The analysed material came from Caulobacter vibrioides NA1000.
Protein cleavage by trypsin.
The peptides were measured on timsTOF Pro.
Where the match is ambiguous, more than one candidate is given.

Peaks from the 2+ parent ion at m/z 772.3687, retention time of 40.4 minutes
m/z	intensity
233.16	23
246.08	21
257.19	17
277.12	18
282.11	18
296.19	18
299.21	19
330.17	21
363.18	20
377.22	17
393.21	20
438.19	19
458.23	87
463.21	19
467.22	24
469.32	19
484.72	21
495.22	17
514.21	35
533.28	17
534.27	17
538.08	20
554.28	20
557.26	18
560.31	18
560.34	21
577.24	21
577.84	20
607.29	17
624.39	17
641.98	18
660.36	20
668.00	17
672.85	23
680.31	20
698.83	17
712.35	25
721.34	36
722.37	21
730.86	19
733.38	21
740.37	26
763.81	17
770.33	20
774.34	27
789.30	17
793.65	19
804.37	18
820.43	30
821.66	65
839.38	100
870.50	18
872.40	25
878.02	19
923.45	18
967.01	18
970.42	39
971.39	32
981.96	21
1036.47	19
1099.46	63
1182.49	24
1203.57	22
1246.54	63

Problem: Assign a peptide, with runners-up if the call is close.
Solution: AILFEMAM(+15.99)YPGER (confidence 99%)

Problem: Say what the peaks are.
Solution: 458.23 y4 | 839.38 y7 | 970.42 y8 | 1099.46 y9 | 1246.54 y10 | 680.31 y11²⁺ | 923.45 b8

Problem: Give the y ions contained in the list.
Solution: y4, y7, y8, y9, y10 and y11.

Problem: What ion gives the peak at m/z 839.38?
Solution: You are looking at y7 at m/z 839.38, which corresponds to the last 7 residues (AMYPGER), charge 1+.

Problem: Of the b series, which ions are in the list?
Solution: b8.